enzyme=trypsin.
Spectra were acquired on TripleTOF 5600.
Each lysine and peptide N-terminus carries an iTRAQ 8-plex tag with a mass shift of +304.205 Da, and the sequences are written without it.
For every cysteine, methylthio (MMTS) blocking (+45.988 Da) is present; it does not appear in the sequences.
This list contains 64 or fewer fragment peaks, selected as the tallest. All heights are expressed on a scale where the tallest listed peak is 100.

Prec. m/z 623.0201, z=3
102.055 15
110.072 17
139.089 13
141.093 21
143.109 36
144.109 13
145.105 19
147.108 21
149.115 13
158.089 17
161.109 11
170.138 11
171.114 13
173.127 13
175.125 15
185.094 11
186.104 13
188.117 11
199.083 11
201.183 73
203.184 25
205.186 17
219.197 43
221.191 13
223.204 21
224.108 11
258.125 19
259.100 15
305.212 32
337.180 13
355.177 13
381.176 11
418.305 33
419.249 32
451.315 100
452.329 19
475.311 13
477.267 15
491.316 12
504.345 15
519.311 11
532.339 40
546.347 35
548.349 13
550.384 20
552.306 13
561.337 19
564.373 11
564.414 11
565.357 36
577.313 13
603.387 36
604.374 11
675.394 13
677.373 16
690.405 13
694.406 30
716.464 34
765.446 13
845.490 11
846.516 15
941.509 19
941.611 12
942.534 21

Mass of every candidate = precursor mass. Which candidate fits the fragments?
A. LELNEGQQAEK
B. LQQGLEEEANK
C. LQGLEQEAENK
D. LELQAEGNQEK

C, i.e. LQGLEQEAENK. Tally of matched b and y ions: 2 for A, 5 for B, 9 for C and 2 for D.

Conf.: 99%
Annotation: 451.315 y1, 565.357 y2, 694.406 y3, 765.446 y4, 418.305 b1, 546.347 b2, 603.387 b3, 716.464 b4, 845.490 b5, 677.373 y3-NH3, 102.055 immonium E, 305.212 tag ion